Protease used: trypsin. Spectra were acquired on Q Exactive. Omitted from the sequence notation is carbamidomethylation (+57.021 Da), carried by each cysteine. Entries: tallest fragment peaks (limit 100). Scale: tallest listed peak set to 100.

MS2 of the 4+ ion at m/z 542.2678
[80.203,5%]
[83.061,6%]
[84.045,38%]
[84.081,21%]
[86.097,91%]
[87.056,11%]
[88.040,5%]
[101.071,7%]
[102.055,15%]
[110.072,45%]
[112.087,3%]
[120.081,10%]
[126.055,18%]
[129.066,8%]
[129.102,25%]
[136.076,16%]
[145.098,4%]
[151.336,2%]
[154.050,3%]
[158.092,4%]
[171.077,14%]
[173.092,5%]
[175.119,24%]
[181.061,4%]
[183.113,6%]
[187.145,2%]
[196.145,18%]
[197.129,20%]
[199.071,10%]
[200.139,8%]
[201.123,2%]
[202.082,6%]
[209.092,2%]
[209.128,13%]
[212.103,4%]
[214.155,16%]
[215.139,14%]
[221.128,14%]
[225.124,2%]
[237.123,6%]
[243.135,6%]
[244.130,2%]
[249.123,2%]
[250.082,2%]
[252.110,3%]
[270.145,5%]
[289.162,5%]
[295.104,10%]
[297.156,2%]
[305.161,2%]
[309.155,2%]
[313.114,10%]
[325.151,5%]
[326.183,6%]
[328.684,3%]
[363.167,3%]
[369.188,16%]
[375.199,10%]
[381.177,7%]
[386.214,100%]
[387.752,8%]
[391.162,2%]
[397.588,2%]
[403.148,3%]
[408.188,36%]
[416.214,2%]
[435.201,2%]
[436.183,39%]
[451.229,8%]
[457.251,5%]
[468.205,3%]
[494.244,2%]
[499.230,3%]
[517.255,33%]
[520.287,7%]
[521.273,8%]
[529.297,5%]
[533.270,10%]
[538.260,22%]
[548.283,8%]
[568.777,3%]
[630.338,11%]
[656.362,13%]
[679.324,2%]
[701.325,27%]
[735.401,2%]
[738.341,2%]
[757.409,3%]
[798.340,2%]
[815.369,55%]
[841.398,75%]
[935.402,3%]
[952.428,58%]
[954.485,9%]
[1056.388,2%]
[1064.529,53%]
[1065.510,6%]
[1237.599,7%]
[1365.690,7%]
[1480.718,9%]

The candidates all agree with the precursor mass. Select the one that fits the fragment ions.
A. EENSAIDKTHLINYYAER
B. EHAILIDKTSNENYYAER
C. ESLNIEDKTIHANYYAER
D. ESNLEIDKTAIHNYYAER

Option D. Per candidate, the matched b and y ions number 9 for A, 7 for B, 12 for C and 14 for D.

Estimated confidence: 99%
Fragment assignments: 84.045: immonium E-H2O; 84.081: immonium K-NH3; 86.097: immonium L/I; 87.056: immonium N; 88.040: immonium D; 102.055: a1; 110.072: immonium H; 112.087: immonium R-NH3; 136.076: immonium Y; 158.092: y1-NH3; 175.119: y1; 199.071: b2-H2O; 313.114: b3-H2O; 375.199: y3; 408.188: y6++; 416.214: internal DKTA; 451.229: b12+++; 468.205: y7-NH3++; 494.244: y12+++; 538.260: y4; 568.777: y9++; 701.325: y5; 798.340: y6-NH3; 815.369: y6; 935.402: y7-NH3; 952.428: y7; 1065.510: y8; 1237.599: y10; 1365.690: y11; 1480.718: y12